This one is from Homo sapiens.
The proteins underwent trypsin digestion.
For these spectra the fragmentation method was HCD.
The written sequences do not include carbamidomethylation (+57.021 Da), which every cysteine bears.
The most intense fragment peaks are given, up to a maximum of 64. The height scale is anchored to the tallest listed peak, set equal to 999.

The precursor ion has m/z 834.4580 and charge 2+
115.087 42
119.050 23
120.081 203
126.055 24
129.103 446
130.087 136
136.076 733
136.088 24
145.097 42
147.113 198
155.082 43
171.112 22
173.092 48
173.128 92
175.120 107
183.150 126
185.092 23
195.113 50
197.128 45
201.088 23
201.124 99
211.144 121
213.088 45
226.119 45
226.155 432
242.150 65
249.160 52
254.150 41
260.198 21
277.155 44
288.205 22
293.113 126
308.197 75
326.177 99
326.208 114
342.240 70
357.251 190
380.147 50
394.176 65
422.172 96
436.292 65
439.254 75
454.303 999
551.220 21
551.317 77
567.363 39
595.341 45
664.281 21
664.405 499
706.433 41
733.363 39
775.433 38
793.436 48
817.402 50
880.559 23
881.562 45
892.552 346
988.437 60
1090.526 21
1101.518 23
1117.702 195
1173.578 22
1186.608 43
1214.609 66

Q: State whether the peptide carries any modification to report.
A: Yes, list cyclisation to pyroglutamate on the N-terminus.

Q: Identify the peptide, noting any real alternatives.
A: [Gln->pyro-Glu]-QFYEPKPDLLPPLK - 99%

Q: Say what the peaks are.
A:
454.30 y4
136.08 Imm-Y
664.41 internal PKPDLL
129.10 y1-18
226.16 internal PK
892.55 y8
120.08 Imm-F
147.11 y1
1117.70 y10
357.25 y3
130.09 y1-17
293.11 internal YE
183.15 internal LP-28
211.14 internal LP
422.17 b3
551.32 internal PKPDL
439.25 internal PDLL
308.20 internal LPP
1214.61 b10
436.29 y4-18
394.18 a3
988.44 b8
195.11 internal PP
213.09 internal PD
185.09 internal PD-28
1101.52 b9
260.20 y2
551.22 b4

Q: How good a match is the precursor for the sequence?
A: With a calculated m/z of 834.4558, the error comes to +2.6 ppm.

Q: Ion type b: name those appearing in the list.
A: b3, b4, b8, b9 and b10.

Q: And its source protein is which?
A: Fanconi anemia group I protein (FANCI, Q9NVI1), residues 633 to 646.

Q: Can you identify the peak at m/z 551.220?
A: m/z 551.220 is identified as b4, representing the first 4 residues (QFYE), charge 1+.